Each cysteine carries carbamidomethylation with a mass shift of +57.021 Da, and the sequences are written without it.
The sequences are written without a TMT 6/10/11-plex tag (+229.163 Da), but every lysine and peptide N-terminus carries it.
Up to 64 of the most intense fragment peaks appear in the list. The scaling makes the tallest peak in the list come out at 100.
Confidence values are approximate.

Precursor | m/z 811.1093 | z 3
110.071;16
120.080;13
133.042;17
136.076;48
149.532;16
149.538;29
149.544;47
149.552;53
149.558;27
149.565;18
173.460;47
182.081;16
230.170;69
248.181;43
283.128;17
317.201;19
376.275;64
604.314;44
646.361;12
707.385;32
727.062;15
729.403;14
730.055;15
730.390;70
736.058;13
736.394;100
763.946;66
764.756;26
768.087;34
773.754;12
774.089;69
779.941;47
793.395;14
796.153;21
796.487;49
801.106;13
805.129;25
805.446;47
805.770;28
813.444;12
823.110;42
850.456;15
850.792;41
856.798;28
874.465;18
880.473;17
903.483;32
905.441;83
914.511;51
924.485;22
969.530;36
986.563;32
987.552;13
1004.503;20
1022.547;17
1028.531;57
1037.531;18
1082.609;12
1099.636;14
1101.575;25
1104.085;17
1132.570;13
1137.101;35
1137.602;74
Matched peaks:
mz,ion
230.170,whole tag
317.201,b1
376.275,y1
604.314,b4
763.946,y11^2
805.446,p-NH3^3
905.441,b7
914.511,y14^2
969.530,y6-NH3
986.563,y6
1004.503,b8
1022.547,y16^2
1028.531,b17^2
1082.609,y7-NH3
1099.636,y7
1132.570,b9
Best hit: SATDSVDVQSILPNRQDK
Match confidence: 99%
Chemical formula: C97[13C]8H177N27[15N]2O36
Calculated monoisotopic mass: 2430.3120 Da
Intensity explained: 31%
Backbone bonds with an ion: 9 of 17
Protein's organism: Homo sapiens

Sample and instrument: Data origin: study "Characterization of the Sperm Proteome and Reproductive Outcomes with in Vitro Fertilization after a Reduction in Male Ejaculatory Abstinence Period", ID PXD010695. Sample origin: Homo sapiens. The sample: material: sperm from semen; clinical group: normal. Enzyme used for proteolysis: trypsin. Spectra were recorded on Orbitrap Fusion using HCD fragmentation.